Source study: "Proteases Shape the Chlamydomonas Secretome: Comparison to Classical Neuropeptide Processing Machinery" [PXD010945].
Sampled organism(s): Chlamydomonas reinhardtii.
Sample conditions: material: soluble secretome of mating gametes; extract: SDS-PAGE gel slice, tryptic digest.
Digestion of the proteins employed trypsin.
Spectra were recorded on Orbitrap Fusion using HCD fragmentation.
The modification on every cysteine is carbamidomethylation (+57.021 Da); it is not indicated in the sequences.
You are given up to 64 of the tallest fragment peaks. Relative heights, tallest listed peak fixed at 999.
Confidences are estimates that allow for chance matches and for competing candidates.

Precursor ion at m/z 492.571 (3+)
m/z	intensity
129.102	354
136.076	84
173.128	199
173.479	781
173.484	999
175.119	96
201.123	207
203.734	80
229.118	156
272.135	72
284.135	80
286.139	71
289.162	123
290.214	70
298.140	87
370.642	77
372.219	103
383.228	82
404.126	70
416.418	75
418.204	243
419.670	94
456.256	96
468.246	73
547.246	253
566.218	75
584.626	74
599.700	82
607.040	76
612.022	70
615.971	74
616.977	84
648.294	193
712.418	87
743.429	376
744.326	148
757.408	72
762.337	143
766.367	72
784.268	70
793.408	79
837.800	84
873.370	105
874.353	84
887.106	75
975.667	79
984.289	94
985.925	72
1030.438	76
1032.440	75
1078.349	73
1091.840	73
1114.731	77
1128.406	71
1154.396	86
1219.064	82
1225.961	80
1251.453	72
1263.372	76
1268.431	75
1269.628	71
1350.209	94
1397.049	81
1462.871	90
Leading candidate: LDSIGVENTEENR
Estimated confidence: firm, 99%
Molecular formula: C59H98N18O26
Explained intensity: 26%
Bond coverage: 7 of 12
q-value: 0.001
Protein: Fructose-bisphosphate aldolase 1, chloroplastic (ALDCHL, Q42690)
Measured neutral mass: 1474.691 Da
Ions assigned:
| m/z | ion |
|---|---|
| 175.119 | y1 |
| 201.123 | a2 |
| 229.118 | b2 |
| 272.135 | y2-NH3 |
| 286.139 | internal GVE |
| 289.162 | y2 |
| 298.140 | b3-H2O |
| 418.204 | y3 |
| 468.246 | b5-H2O |
| 547.246 | y4 |
| 648.294 | y5 |
| 744.326 | y6-H2O |
| 762.337 | y6 |
| 873.370 | y7-H2O |
| 874.353 | y7-NH3 |
| 1030.438 | y9-NH3 |